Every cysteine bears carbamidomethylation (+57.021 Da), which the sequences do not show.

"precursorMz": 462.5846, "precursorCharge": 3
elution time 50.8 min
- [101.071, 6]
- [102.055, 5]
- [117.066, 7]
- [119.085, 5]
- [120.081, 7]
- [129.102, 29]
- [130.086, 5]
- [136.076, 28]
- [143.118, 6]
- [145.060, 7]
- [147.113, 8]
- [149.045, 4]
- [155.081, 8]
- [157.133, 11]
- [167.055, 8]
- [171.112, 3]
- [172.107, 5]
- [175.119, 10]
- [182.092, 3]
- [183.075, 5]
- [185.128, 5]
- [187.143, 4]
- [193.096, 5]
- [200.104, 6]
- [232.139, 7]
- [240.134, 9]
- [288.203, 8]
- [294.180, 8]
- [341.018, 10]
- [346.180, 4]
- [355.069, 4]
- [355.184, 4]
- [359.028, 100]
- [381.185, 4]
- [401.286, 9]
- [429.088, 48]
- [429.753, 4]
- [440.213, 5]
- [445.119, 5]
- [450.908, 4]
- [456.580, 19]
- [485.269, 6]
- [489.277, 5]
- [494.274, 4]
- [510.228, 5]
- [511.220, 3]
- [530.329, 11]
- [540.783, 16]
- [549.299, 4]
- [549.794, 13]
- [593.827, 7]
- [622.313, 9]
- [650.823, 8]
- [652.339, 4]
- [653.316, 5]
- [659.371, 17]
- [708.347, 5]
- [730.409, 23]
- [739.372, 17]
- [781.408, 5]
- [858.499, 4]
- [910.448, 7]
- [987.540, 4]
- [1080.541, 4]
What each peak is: 175.119 (y1), 288.203 (y2), 401.286 (y3), 530.329 (y4), 659.371 (y5), 730.409 (y6), 858.499 (y7), 429.753 (y7^2), 987.540 (y8), 494.274 (y8^2), 593.827 (y10^2), 200.104 (b2), 485.269 (y8-18^2), 549.299 (y9-18^2), 549.794 (y9-17^2), 182.092 (b2-18), 183.075 (b2-17), 381.185 (b4-18), 510.228 (b5-18), 511.220 (b5-17), 355.184 (b7-18^2), 1080.541 (b10-18), 101.071 (a1), 172.107 (a2), 456.580 (prec-18^3), 102.055 (imm E)
Rank 1: QAAQEKAEELLR, very strong, 99%
Monoisotopic mass: 1384.7310 Da; Error: +0.7 ppm; Intensity explained: 31%; Cleavages seen: 9 of 11; From protein: High affinity arginine ABC transporter (ATP-binding protein) (BATR1942_10290, A0ABM5LYL3); Protein positions: 111-122; Measured neutral mass: 1384.732 Da; Order not fixed by the main ion series: Q1-A2, A3-Q4

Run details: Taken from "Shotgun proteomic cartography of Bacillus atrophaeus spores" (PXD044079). Sample from Bacillus atrophaeus ATCC 9372. Conditions of this sample: strain: ATCC 9372; material: spores; extract: SDS-PAGE single band, trypsin digest. Digested with trypsin. Which instrument? Q Exactive HF.